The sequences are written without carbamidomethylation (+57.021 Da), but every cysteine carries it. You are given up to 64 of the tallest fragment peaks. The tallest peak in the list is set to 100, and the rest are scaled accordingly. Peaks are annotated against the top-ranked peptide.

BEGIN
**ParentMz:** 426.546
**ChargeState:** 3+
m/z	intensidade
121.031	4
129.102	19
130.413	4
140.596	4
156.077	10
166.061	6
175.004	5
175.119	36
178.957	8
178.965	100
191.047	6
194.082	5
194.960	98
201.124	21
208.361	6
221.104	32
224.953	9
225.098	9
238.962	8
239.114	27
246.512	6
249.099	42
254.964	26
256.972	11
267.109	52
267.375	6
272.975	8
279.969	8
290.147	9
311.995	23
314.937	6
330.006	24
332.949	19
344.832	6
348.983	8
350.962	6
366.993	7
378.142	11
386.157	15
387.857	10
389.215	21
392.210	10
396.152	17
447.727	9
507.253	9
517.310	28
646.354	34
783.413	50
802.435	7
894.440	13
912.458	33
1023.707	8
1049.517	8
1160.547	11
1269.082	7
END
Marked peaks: y1 175.12, y2 290.15, y3 389.22, y4 517.31, y5 646.35, y6 783.41, y6^2+ 392.21, y7 912.46, y8 1049.52, y7-H2O 894.44, y7-H2O^2+ 447.73, y9-H2O 1160.55, a2 201.12, internal EHE-H2O 378.14, internal EHE 396.15
Top candidate: VEHEHEKVDR [very strong, 99%]
Modifications: none; Calculated monoisotopic mass: 1276.6160 Da; Share of listed intensity explained: 31%; Cleavages seen: 8 of 9; Protein match: Beta-catenin-like protein 1 N-terminal domain-containing protein (ctnb-1, P91401); Precursor neutral mass: 1276.616 Da; Residues the ladder does not order: V1-E2

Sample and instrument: The sample was prepared from Caenorhabditis elegans. Sample conditions: strain: syp-4::ha(ie29); gfp::cosa-1(meIs8); genotype: HA-tagged SYP-4, GFP-tagged COSA-1; material: meiotic nuclei from germline; time: young adult (48 hours after L1); medium: peptone-enriched nematode growth medium with E. coli OP50; treatment: bait: anti-HA antibody (SYP-4::HA); extract: anti-HA immunoprecipitation, in-gel digestion. The proteins had been digested by chymotrypsin.